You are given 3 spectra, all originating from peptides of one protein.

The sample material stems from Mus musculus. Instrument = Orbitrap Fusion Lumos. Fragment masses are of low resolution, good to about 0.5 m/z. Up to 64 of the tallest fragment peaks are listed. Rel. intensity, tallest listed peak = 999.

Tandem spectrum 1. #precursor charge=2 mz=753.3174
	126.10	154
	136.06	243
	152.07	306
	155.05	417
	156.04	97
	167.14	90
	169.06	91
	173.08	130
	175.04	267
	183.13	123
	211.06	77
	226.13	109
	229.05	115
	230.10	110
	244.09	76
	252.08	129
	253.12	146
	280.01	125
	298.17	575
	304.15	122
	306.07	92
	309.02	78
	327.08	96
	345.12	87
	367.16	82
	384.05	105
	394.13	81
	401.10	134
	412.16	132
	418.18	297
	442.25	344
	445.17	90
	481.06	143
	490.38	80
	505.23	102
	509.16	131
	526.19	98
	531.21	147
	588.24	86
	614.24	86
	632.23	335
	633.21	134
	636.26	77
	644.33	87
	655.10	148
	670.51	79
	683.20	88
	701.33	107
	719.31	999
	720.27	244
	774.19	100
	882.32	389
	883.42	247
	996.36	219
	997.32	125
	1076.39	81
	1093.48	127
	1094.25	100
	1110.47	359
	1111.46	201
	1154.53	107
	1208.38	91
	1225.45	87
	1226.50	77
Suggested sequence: S[Phospho]LDNNYSTLNER (almost certain)
Ion assignments: 719.31 y6, 298.17 b3-H3PO4, 882.32 y7, 1110.47 y9, 632.23 y5, 418.18 y3, 175.04 y1, 883.42 y7 isotope, 720.27 y6 isotope, 136.06 Y immonium, 996.36 y8, 1111.46 y9 isotope, 531.21 y4, 253.12 a2, 401.10 y3-NH3, 633.21 y5 isotope, 412.16 b4-H3PO4, 997.32 y8 isotope, 183.13 b2-H3PO4, 304.15 y2, 701.33 y6-H2O, 526.19 b5-H3PO4, 1225.45 y10, 614.24 y5-H2O, 1226.50 y10 isotope

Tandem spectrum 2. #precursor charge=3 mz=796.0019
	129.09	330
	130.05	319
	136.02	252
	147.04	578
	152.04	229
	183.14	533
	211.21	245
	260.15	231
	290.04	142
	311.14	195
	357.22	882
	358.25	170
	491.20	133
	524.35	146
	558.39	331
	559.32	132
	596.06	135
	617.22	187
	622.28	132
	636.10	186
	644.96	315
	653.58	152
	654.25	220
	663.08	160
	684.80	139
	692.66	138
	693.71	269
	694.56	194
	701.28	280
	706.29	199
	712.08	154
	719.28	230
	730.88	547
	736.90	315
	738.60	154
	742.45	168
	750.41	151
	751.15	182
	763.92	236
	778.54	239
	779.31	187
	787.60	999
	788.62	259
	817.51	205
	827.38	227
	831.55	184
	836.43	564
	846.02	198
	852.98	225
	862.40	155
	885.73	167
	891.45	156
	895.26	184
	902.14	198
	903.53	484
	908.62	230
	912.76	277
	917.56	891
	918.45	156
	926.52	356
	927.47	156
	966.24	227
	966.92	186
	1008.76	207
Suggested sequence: GDHNRT[Phospho]LDRS[Phospho]GDLGDMEPLK (almost certain)
Ion assignments: 357.22 y3, 147.04 y1, 836.43 b15-H3PO4++, 129.09 y1-H2O, 693.71 b12-H3PO4++, 260.15 y2, 902.14 b16-H3PO4++ or y8, 617.22 y5, 358.25 y3 isotope, 891.45 b8-H3PO4, 750.41 b13-H3PO4++, 524.35 b9-H3PO4++

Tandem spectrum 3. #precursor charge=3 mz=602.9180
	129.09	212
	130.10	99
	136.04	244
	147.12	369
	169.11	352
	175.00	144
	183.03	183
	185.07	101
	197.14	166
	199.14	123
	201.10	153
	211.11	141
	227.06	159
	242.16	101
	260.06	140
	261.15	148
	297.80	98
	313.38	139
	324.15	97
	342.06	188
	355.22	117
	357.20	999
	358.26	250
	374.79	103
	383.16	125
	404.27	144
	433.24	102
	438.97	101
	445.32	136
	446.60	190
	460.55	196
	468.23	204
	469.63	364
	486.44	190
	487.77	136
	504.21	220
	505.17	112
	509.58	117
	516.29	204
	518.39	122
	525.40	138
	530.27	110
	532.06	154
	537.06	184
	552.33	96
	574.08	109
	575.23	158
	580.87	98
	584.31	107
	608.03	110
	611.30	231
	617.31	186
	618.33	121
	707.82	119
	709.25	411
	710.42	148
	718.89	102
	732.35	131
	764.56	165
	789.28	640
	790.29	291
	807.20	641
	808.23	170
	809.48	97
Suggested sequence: T[Phospho]LDRS[Phospho]GDLGDMEPLK (almost certain)
Ion assignments: 357.20 y3, 807.20 b7-H3PO4, 789.28 y7, 147.12 y1, 358.26 y3 isotope, 129.09 y1-H2O, 468.23 b4-H3PO4 or y4-H2O, 486.44 y4, 617.31 y5, 808.23 b7-H3PO4 isotope, 197.14 b2-H3PO4, 404.27 b7-H3PO4++, 732.35 y6, 509.58 b8++ or y9++, 242.16 y2-H2O

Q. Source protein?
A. Catenin delta-1 (Ctnnd1, P30999).

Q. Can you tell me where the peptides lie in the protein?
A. SLDNNYSTLNER (899-910), GDHNRTLDRSGDLGDMEPLK (911-930), TLDRSGDLGDMEPLK (916-930).

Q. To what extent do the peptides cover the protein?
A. The sequence coverage is 32 of 938 residues, equal to 3%.